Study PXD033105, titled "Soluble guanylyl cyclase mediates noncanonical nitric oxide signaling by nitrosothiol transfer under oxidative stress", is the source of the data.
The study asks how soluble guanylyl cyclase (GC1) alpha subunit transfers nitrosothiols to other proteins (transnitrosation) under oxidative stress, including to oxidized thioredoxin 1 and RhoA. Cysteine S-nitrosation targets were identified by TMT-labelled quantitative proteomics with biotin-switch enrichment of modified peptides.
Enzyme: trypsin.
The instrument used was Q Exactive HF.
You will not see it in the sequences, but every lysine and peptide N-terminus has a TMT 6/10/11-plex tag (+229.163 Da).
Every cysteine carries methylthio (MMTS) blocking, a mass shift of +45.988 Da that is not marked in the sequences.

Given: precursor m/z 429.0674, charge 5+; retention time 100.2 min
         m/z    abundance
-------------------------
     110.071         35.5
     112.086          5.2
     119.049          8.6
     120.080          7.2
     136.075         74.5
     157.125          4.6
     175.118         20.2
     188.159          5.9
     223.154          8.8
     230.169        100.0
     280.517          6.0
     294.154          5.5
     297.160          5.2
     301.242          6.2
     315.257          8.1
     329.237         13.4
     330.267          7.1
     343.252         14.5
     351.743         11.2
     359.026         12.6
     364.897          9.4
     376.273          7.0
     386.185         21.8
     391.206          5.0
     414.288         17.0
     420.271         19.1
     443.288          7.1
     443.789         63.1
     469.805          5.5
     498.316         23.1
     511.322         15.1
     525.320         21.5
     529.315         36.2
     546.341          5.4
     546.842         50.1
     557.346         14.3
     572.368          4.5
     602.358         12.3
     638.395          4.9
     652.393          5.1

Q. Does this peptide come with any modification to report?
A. None to report.

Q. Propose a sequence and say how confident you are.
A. LADKYPGVHIGKR, probability 0.99

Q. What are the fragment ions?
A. {"110.07": "Imm-H", "112.09": "Imm-R-NH3", "136.08": "Imm-Y", "175.12": "y1", "230.17": "whole tag", "280.52": "y5^3", "294.15": "GVH internal", "315.26": "a1", "343.25": "b1", "351.74": "y4^2", "364.90": "y8^3", "391.21": "PGVH internal", "414.29": "b2", "420.27": "y5^2", "443.79": "b4^2", "469.81": "y6^2", "498.32": "y7^2", "525.32": "b5^2", "529.32": "b3", "546.84": "y8^2", "572.37": "y3-NH3", "602.36": "b7^2"}

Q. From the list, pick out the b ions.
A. b1, b2, b3, b4, b5 and b7.

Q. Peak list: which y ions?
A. y1, y4, y5, y6, y7 and y8.

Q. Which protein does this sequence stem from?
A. Procollagen-lysine,2-oxoglutarate 5-dioxygenase 2 (Plod2, Q811A3, Rattus norvegicus), residues 150 to 162.